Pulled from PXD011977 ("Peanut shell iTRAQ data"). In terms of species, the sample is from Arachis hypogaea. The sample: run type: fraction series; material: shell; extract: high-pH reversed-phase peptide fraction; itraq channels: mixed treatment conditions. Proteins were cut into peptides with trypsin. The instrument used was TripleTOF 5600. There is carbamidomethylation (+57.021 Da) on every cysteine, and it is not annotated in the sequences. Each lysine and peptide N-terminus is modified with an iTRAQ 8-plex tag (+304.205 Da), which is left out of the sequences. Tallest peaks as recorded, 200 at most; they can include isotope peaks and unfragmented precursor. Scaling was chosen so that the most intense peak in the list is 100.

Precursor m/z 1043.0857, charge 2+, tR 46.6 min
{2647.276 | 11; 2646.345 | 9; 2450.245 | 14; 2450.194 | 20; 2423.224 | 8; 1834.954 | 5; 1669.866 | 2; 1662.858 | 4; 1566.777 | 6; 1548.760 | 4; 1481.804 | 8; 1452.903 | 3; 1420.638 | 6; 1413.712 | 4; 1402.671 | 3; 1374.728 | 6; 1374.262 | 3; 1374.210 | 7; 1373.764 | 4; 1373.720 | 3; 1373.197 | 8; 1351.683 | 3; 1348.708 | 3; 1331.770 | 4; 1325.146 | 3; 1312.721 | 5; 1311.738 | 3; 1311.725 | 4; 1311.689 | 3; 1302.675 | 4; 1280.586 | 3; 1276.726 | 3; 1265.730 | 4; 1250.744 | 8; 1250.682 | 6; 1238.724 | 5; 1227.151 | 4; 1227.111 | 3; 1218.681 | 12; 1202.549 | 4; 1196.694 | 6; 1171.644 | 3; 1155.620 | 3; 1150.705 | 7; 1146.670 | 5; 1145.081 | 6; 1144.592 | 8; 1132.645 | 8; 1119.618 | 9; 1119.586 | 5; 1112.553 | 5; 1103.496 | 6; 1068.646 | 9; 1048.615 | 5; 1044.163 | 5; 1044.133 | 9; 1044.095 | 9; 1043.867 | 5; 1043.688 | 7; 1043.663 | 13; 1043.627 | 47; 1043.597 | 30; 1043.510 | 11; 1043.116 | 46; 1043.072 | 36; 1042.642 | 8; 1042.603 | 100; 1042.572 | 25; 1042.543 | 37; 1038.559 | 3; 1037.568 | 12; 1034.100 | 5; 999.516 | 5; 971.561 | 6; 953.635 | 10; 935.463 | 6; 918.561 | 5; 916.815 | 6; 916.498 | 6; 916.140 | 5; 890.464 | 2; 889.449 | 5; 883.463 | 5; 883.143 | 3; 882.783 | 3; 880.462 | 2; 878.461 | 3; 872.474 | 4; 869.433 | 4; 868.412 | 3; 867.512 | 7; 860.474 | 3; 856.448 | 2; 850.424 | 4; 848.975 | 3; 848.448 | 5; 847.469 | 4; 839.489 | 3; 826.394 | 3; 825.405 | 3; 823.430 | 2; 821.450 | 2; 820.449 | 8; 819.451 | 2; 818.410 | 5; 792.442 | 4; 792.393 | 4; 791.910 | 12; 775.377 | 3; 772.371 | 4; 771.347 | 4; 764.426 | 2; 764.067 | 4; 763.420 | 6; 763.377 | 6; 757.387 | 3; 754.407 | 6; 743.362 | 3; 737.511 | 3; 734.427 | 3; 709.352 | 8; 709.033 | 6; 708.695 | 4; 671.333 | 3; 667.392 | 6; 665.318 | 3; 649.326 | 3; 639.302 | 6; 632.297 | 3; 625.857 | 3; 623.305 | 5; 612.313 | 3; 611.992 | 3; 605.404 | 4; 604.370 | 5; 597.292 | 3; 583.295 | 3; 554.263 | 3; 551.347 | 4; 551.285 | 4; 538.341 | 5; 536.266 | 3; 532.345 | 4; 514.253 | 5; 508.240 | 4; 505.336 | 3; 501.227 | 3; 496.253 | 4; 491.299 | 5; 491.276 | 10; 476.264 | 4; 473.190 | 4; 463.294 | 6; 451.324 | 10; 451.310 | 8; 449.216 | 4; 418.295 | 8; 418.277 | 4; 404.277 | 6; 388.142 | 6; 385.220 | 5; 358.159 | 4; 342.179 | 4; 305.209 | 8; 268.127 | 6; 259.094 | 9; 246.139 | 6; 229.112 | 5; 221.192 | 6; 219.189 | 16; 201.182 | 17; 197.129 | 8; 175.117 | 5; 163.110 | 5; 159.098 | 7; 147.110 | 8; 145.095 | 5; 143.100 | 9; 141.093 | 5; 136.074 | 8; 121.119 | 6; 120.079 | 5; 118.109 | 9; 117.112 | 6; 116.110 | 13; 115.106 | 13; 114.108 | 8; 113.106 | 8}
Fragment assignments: {"451.324": "y1", "538.341": "y2", "667.392": "y3", "867.512": "y5", "1150.705": "y8", "1265.730": "y9", "1481.804": "y11", "491.299": "b1", "604.370": "b2", "820.449": "b4", "935.463": "b5", "1119.586": "b7", "1218.681": "b8", "1331.770": "b9", "463.294": "a1", "1034.100": "p-H2O++", "113.106": "reporter ion", "114.108": "reporter ion", "115.106": "reporter ion", "116.110": "reporter ion", "117.112": "reporter ion", "118.109": "reporter ion", "121.119": "reporter ion", "821.450": "b4 isotope"}
Candidate sequences:
  WITDDLAVISESK 0.99
Mods: only the fixed ones | Formula: C80[13C]14H153N21[15N]2O29 | Backbone bonds with an ion: 10 of 12 | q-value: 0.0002 | Measured neutral mass: 2084.157 Da
Probably mixed in: KWTGDDVGDLHYQYYPVVPSTVEQEMAEATGA/4 at m/z 1042.01, with b5 1196.694, b6 1311.725, y14 1420.638, b15 2450.245, b17 2646.345